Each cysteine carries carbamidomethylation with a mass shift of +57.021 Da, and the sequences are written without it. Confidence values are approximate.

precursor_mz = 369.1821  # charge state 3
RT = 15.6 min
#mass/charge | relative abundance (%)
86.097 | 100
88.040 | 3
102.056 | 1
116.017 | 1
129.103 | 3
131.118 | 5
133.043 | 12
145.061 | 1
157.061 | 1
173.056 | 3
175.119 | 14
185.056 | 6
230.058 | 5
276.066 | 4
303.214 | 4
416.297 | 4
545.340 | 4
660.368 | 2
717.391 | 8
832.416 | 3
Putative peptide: ICDGDELKR
Assignment confidence: secure
Modified residues: only the fixed ones; Molecular formula: C44H76N14O17S; Mass error: +1.0 ppm; Protein: Venom protein (A0A646QJ12); Stretches of unproven order: I1-C2
Ion assignments:
L/I immonium 86.097
y1 175.119
C(cam) immonium 133.043
y6 717.391
y2 303.214
y4 545.340
internal-CD 276.066
y3 416.297
y7 832.416
D immonium 88.040
internal-DG 173.056
y5 660.368
E immonium 102.056
internal-DG-CO 145.061

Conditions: Recorded for this sample: organism: Hemiscolopendra marginata; material: whole venom; extract: tryptic digest with spiked E. coli protein standards. The sample was digested using trypsin. Spectra were acquired on Q Exactive HF.